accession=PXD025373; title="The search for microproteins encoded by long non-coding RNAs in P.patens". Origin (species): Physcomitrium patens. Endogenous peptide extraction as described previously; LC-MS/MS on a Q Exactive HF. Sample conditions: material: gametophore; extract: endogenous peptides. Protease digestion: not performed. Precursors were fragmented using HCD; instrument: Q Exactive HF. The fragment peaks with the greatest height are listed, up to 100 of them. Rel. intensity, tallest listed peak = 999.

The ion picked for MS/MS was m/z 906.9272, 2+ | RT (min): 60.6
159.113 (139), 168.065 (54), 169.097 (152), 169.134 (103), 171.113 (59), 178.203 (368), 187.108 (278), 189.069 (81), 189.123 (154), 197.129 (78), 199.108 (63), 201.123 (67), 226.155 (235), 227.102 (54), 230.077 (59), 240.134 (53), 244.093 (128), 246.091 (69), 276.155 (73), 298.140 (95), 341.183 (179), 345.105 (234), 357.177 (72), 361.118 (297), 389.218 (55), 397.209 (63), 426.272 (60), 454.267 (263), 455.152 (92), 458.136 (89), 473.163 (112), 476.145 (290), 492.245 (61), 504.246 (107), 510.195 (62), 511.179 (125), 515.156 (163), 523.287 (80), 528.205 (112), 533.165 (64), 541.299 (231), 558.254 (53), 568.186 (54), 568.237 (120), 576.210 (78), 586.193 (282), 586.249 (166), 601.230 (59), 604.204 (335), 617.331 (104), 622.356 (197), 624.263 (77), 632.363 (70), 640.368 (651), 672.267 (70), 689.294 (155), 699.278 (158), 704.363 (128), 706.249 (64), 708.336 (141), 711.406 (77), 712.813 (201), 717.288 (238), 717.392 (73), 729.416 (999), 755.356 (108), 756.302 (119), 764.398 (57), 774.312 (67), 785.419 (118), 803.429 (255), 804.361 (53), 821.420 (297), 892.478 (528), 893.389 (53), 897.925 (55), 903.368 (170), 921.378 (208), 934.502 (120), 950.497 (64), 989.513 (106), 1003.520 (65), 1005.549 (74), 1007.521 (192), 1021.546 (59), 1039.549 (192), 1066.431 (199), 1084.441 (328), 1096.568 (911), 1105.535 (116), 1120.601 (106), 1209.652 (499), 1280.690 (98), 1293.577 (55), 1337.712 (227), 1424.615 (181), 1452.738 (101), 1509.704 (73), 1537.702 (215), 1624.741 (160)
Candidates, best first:
1. MGGDDGALGFYPKDISVA (confidence 0.99)
Mods: none
Theoretical neutral mass: 1811.8400 Da
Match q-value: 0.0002
Protein match: Plastocyanin, chloroplastic (PETE, Q9SXW9)
Protein's organism: Physcomitrium patens
Measured neutral mass: 1811.840 Da
Residues whose order the peaks leave open: M1-G2, K13-D14, V17-A18
Peak annotations:
y(7)+ 729.42
y(10)+ 1096.57
PKDISV internal 640.37
y(8)+ 892.48
y(11)+ 1209.65
b(7)+ 604.20
b(11)+ 1084.44
b(4)+ 361.12
b(5)+ 476.15
b(7)-H2O+ 586.19
SV internal 187.11
PKDI internal 454.27
b(8)+ 717.29
PK internal 226.16
GGDD internal 345.11
PKDIS internal 541.30
y(13)+ 1337.71
b(15)+ 1537.70
b(10)+ 921.38
b(14)++ 712.81
b(11)-H2O+ 1066.43
y(9)+ 1039.55
b(14)+ 1424.62
PKD internal 341.18
b(10)-H2O+ 903.37
b(6)-H2O+ 515.16
b(16)+ 1624.74
b(8)-H2O+ 699.28
a(8)+ 689.29
y(2)+ 189.12
SV-H2O internal 169.10
SV-CO internal 159.11
DGA internal 244.09
b(9)-H2O+ 756.30
YPKD internal 504.25
y(14)+ 1452.74
y(12)+ 1280.69
b(5)-H2O+ 458.14
b(2)+ 189.07
a(7)+ 576.21
y(7)-H2O+ 711.41
a(15)+ 1509.70
y(3)+ 276.16
DGAL internal 357.18
y(6)+ 632.36
b(3)+ 246.09
b(9)+ 774.31
IS internal 201.12
b(6)+ 533.17
y(2)-H2O+ 171.11
GGD internal 230.08
y(9)-H2O+ 1021.55
YPK internal 389.22
precursor-H2O++ 897.93
b(16)-NH3++ 804.36
a(10)+ 893.39